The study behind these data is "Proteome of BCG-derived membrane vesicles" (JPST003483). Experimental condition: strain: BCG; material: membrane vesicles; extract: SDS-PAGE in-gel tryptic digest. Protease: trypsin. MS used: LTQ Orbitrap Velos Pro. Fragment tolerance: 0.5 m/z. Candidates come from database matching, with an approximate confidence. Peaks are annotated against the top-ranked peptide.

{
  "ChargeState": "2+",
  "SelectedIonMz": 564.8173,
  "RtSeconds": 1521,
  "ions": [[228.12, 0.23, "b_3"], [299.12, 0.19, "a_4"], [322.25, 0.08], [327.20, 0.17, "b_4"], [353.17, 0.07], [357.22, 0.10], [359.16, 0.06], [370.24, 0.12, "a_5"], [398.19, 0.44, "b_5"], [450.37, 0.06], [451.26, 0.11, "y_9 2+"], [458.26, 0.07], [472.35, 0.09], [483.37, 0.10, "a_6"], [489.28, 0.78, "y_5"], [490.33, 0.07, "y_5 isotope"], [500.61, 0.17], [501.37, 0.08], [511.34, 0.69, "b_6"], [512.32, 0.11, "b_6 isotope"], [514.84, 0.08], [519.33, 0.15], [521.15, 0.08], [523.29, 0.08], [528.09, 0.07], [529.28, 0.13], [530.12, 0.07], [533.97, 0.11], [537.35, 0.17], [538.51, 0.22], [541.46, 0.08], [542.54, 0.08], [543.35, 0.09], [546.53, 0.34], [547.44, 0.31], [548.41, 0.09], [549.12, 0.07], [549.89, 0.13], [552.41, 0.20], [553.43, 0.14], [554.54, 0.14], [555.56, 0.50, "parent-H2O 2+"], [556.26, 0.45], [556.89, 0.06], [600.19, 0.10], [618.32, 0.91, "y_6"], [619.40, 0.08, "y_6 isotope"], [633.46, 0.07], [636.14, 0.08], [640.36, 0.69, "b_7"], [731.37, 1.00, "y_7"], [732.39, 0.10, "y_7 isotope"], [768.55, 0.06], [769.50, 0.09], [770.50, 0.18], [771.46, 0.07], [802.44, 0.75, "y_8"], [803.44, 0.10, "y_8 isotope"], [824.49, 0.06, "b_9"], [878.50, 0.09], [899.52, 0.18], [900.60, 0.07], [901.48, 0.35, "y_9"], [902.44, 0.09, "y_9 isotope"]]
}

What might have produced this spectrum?
GAVVALEPSTGK (confidence 99%)

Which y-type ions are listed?
y5, y6, y7, y8 and y9.

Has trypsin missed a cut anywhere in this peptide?
None present.

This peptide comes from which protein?
Peptidoglycan D,D-transpeptidase PbpA (pbpA, P9WKD1), residues 160 to 171.

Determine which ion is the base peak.
m/z 731.37 corresponds to y_7, i.e. the last 7 residues (LEPSTGK), charge 1+.